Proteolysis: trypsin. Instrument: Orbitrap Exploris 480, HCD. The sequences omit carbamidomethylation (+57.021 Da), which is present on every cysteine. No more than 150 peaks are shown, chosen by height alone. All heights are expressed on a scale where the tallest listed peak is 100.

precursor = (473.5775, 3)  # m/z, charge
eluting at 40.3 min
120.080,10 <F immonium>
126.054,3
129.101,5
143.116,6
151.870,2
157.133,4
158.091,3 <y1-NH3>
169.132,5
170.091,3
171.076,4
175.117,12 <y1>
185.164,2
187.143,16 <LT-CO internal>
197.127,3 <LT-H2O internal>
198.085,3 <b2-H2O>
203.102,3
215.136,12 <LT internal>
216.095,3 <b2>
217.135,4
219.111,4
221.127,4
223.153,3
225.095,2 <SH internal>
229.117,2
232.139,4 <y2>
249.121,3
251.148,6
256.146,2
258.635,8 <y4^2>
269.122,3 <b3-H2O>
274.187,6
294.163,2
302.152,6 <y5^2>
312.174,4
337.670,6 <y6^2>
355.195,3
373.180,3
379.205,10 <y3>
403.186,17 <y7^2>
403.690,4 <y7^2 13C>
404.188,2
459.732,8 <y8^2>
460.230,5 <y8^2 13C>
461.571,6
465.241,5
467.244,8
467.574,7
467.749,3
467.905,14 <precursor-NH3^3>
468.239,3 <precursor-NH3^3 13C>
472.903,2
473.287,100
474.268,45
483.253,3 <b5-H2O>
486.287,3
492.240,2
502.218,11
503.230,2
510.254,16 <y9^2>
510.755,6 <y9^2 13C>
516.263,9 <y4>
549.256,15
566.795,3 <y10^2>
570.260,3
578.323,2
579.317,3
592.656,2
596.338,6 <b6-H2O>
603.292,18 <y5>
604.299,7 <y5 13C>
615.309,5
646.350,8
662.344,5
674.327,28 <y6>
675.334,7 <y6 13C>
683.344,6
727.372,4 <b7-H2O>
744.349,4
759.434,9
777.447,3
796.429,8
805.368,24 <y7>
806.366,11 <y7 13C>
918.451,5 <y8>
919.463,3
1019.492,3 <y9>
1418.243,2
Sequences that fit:
- QSALTLMASHFGR	very high
Modified residues: none | Intensity explained: 46% | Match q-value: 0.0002 | Observed mass: 1417.711 Da
Apparently also in the isolation window: TRDELEVIHLIEEHR (4+, m/z 473.00): y2 312.174 | b3 373.180 | b4 502.218 | y4 570.260 | y5 683.344 | b6 744.349 | y6 796.429